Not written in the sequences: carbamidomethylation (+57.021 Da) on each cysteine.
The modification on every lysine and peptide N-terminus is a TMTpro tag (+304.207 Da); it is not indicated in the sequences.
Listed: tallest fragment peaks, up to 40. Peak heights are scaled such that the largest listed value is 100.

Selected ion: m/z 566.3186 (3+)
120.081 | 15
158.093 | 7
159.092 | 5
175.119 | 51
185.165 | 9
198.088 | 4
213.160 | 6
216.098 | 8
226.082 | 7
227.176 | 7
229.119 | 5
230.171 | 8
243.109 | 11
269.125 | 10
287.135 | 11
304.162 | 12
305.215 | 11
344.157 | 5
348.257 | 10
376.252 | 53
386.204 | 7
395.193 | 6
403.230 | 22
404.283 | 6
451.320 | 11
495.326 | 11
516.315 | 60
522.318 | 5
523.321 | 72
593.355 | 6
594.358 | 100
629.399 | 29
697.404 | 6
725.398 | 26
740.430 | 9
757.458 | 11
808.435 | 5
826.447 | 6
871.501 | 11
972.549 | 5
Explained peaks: 175.119 = y1, 304.162 = y2, 403.230 = y3, 516.315 = y4, 629.399 = y5, 757.458 = y6, 871.501 = y7, 972.549 = y8, 376.252 = b1, 523.321 = b2, 594.358 = b3, 725.398 = b4, 826.447 = b5, 158.093 = y1-NH3, 287.135 = y2-NH3, 386.204 = y3-NH3, 740.430 = y6-NH3, 808.435 = b5-H2O, 348.257 = a1, 495.326 = a2, 697.404 = a4, 185.165 = int. LV-CO, 198.088 = int. TN-H2O, 213.160 = int. LV, 216.098 = int. TN, 227.176 = int. IL, 229.119 = int. VE, 243.109 = int. NQ, 344.157 = int. TNQ, 120.081 = F immonium, 305.215 = intact tag
Proposed sequence: AFAMTNQILVER, probability 99%
Mods: only the fixed ones
Calculated mass: 1695.9303 Da
Explained intensity: 90%
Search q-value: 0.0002
Measured neutral mass: 1695.934 Da
Order taken from the database: none

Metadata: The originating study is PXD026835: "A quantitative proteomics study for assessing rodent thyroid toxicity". The sample derives from Rattus norvegicus. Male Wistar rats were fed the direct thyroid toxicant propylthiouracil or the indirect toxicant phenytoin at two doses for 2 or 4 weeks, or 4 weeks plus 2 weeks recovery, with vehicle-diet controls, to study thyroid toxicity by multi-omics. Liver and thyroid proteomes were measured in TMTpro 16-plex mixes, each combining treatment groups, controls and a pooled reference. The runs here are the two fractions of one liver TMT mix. Recorded for this sample: strain: Wistar (RjHan:WI), male; material: liver; fraction: 1. The peptides come from proteins digested with trypsin. Fragment spectra were generated by HCD and measured on Q Exactive HF.